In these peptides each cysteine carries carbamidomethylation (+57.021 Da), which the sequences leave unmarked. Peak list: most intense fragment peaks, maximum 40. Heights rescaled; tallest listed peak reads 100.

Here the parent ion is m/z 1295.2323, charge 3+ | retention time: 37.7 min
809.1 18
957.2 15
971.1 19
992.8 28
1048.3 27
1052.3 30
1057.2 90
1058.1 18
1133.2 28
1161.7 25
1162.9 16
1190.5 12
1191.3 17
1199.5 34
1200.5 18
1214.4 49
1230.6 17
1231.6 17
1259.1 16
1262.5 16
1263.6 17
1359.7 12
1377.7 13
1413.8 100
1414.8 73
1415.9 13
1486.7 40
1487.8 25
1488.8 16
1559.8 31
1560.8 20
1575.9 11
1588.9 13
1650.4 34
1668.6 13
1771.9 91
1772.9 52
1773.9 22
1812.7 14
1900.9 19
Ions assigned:
m/z 809.1: b16++
m/z 957.2: y17++
m/z 1199.5: y21++
m/z 1231.6: a13
m/z 1377.7: y24++
m/z 1559.8: b30++
m/z 1812.7: b34++
Putative IDs:
1) ASVSSPSEQDAAEMPELLENSGVEEEDGDDDYVELK - 60%
Precursor neutral mass: 3882.675 Da

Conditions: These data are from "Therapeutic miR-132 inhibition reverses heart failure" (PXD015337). The analysed material came from Rattus norvegicus. Membrane protein extraction (Mem-PER kit), urea/thiourea denaturation, DTT/iodoacetamide, acetone precipitation, trypsin digestion, C18 cleanup; nanoLC 2 h gradient, Orbitrap Fusion Lumos, CID MS2 in ion trap; each sample injected twice. Conditions of this sample: material: neonatal rat cardiomyocytes, membrane protein fraction. Peptides were generated by digestion with trypsin. The mass spectrometer used for acquisition was Orbitrap Fusion Lumos. Fragment tolerance: 0.5 m/z.